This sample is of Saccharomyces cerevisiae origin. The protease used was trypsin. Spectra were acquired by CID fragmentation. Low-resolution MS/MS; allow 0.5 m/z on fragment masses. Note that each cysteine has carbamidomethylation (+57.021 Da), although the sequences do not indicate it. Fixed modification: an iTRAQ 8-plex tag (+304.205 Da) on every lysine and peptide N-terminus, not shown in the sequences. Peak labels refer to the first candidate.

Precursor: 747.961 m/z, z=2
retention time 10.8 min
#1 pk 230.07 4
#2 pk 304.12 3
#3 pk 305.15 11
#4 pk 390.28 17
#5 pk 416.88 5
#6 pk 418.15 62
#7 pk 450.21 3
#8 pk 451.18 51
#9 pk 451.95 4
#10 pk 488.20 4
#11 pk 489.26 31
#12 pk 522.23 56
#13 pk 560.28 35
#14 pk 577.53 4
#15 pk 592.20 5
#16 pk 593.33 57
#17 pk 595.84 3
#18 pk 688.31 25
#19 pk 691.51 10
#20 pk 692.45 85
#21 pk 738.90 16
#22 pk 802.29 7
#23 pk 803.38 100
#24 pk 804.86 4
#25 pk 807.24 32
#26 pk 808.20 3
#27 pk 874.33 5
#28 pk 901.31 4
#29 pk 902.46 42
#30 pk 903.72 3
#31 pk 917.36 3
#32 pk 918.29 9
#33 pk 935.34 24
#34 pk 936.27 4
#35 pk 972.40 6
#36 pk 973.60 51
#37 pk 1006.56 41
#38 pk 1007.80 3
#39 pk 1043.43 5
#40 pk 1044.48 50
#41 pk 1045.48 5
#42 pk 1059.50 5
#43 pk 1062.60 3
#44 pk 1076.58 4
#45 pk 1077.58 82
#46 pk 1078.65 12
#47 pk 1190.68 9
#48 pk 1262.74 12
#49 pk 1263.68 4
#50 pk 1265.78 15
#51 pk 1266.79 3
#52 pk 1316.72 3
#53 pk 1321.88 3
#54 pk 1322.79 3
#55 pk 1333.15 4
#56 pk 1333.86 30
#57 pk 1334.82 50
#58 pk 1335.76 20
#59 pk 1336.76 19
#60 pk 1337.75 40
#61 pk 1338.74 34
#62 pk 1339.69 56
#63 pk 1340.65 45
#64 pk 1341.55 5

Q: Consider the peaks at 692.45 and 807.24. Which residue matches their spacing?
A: Here the gap is 114.79, a match for aspartate (D) with its residue mass of 115.03.

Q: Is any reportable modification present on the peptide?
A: No, nothing to report.

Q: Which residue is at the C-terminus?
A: Lysine (K)

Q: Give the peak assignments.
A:
mz,ion
451.18,y1
522.23,y2
593.33,y3
692.45,y4
807.24,y5
935.34,y6
1006.56,y7
1077.58,y8
418.15,b1
489.26,b2
560.28,b3
688.31,b4
803.38,b5
902.46,b6
973.60,b7
1044.48,b8
917.36,y6-H2O
1059.50,y8-H2O
390.28,a1
738.90,prec-H2O^2
808.20,y5 iso1
936.27,y6 iso1
1045.48,b8 iso1
1078.65,y8 iso1

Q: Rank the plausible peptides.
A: {"LAAQDVAAK": "confident"}

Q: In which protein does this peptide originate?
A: Small ribosomal subunit protein uS11A (RPS14A, P06367), residues 62 to 70 (shared; other genes: 1).

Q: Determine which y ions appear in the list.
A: y1, y2, y3, y4, y5, y6, y7 and y8.

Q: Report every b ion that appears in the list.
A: b1, b2, b3, b4, b5, b6, b7 and b8.